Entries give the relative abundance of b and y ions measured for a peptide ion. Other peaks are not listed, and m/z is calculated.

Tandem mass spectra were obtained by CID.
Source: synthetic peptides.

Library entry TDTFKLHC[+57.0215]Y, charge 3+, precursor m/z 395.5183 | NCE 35
moz 484.737 rel_int 1.00 ann y7 2+
moz 542.250 rel_int 0.35 ann y8 2+
moz 217.082 rel_int 0.18 ann b2
moz 342.112 rel_int 0.07 ann y2
moz 434.213 rel_int 0.07 ann y6 2+
moz 502.237 rel_int 0.07 ann b8 2+
moz 182.081 rel_int 0.04 ann y1
moz 479.171 rel_int 0.03 ann y3
moz 592.255 rel_int 0.03 ann y4
moz 360.679 rel_int 0.02 ann y5 2+
moz 422.222 rel_int 0.02 ann b7 2+
moz 720.350 rel_int 0.02 ann y5
moz 296.631 rel_int 0.01 ann y4 2+
moz 318.130 rel_int 0.01 ann b3

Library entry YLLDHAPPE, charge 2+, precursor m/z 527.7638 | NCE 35
moz 778.373 rel_int 1.00 ann y7
moz 505.266 rel_int 0.69 ann b4
moz 342.166 rel_int 0.59 ann y3
moz 810.414 rel_int 0.50 ann b7
moz 245.113 rel_int 0.46 ann y2
moz 713.362 rel_int 0.46 ann b6
moz 277.155 rel_int 0.37 ann b2
moz 454.237 rel_int 0.35 ann b8 2+
moz 665.289 rel_int 0.21 ann y6
moz 405.711 rel_int 0.19 ann b7 2+
moz 413.203 rel_int 0.09 ann y4
moz 642.325 rel_int 0.07 ann b5
moz 389.690 rel_int 0.06 ann y7 2+
moz 390.239 rel_int 0.05 ann b3
moz 550.262 rel_int 0.05 ann y5
moz 446.232 rel_int 0.04 ann y8 2+
moz 891.457 rel_int 0.04 ann y8
moz 357.184 rel_int 0.02 ann b6 2+

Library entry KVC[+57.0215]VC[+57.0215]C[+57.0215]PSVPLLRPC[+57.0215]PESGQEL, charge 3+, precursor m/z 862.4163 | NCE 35
moz 785.407 rel_int 1.00 ann b13 2+
moz 1163.052 rel_int 0.70 ann b20 2+
moz 913.948 rel_int 0.49 ann b15 2+
moz 1026.996 rel_int 0.43 ann b17 2+
moz 748.382 rel_int 0.38 ann y13 2+
moz 1090.484 rel_int 0.30 ann b9
moz 1016.435 rel_int 0.29 ann y9
moz 1070.512 rel_int 0.29 ann b18 2+
moz 797.917 rel_int 0.25 ann y14 2+
moz 759.352 rel_int 0.22 ann y7
moz 1227.573 rel_int 0.19 ann b21 2+
moz 833.933 rel_int 0.18 ann b14 2+
moz 1099.023 rel_int 0.13 ann b19 2+
moz 1172.536 rel_int 0.13 ann y10
moz 841.433 rel_int 0.10 ann y15 2+
moz 1229.073 rel_int 0.10 ann y21 2+
moz 1495.757 rel_int 0.10 ann y13
moz 487.270 rel_int 0.06 ann b4
moz 533.257 rel_int 0.06 ann y5
moz 586.772 rel_int 0.06 ann y10 2+
moz 643.314 rel_int 0.06 ann y11 2+
moz 707.356 rel_int 0.06 ann b12 2+
moz 807.331 rel_int 0.06 ann b6
moz 991.416 rel_int 0.05 ann b8
moz 647.300 rel_int 0.04 ann b5
moz 650.814 rel_int 0.04 ann b11 2+
moz 889.959 rel_int 0.04 ann y16 2+
moz 1285.620 rel_int 0.04 ann y11
moz 446.225 rel_int 0.03 ann y4
moz 545.746 rel_int 0.03 ann b9 2+
moz 594.272 rel_int 0.03 ann b10 2+
moz 904.384 rel_int 0.03 ann b7
moz 962.475 rel_int 0.03 ann b16 2+
moz 969.974 rel_int 0.03 ann y17 2+
moz 1049.990 rel_int 0.03 ann y18 2+
moz 1179.539 rel_int 0.03 ann y20 2+
moz 1413.705 rel_int 0.03 ann b12
moz 496.212 rel_int 0.01 ann b8 2+
moz 662.299 rel_int 0.01 ann y6
moz 919.383 rel_int 0.01 ann y8

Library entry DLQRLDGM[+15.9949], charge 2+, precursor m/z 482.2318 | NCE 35
moz 735.345 rel_int 1.00 ann y6
moz 741.389 rel_int 0.96 ann b6
moz 626.362 rel_int 0.78 ann b5
moz 607.287 rel_int 0.67 ann y5
moz 798.410 rel_int 0.67 ann b7
moz 223.075 rel_int 0.63 ann y2
moz 451.186 rel_int 0.59 ann y4
moz 166.053 rel_int 0.52 ann y1
moz 229.118 rel_int 0.48 ann b2
moz 368.176 rel_int 0.48 ann y6 2+
moz 338.102 rel_int 0.44 ann y3
moz 513.278 rel_int 0.37 ann b4
moz 399.709 rel_int 0.19 ann b7 2+
moz 424.718 rel_int 0.19 ann y7 2+
moz 357.177 rel_int 0.15 ann b3

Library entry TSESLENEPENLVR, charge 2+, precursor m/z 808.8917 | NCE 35
moz 727.410 rel_int 1.00 ann y6
moz 1099.538 rel_int 0.34 ann y9
moz 970.495 rel_int 0.31 ann y8
moz 890.374 rel_int 0.30 ann b8
moz 856.452 rel_int 0.25 ann y7
moz 1442.665 rel_int 0.12 ann b13
moz 714.852 rel_int 0.09 ann y12 2+
moz 1299.654 rel_int 0.08 ann y11
moz 387.271 rel_int 0.07 ann y3
moz 501.314 rel_int 0.06 ann y4
moz 647.288 rel_int 0.06 ann b6
moz 1212.622 rel_int 0.06 ann y10
moz 1343.596 rel_int 0.06 ann b12
moz 761.331 rel_int 0.05 ann b7
moz 274.187 rel_int 0.04 ann y2
moz 518.246 rel_int 0.04 ann b5
moz 630.357 rel_int 0.04 ann y5
moz 1230.512 rel_int 0.04 ann b11
moz 318.130 rel_int 0.02 ann b3
moz 650.331 rel_int 0.02 ann y11 2+
moz 758.368 rel_int 0.02 ann y13 2+
moz 1116.469 rel_int 0.02 ann b10
moz 405.162 rel_int 0.01 ann b4
moz 987.427 rel_int 0.01 ann b9

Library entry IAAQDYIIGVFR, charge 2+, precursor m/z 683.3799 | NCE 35
moz 478.277 rel_int 1.00 ann y4
moz 591.361 rel_int 0.98 ann y5
moz 322.187 rel_int 0.52 ann y2
moz 982.536 rel_int 0.42 ann y8
moz 704.445 rel_int 0.40 ann y6
moz 1044.572 rel_int 0.36 ann b10
moz 867.509 rel_int 0.32 ann y7
moz 775.398 rel_int 0.31 ann b7
moz 888.483 rel_int 0.31 ann b8
moz 1181.631 rel_int 0.19 ann y10
moz 662.314 rel_int 0.16 ann b6
moz 421.256 rel_int 0.15 ann y3
moz 499.251 rel_int 0.14 ann b5
moz 1110.594 rel_int 0.14 ann y9
moz 555.801 rel_int 0.09 ann y9 2+
moz 945.504 rel_int 0.08 ann b9
moz 384.224 rel_int 0.07 ann b4
moz 626.838 rel_int 0.06 ann y11 2+
moz 256.166 rel_int 0.04 ann b3
moz 1191.641 rel_int 0.04 ann b11
moz 1252.668 rel_int 0.03 ann y11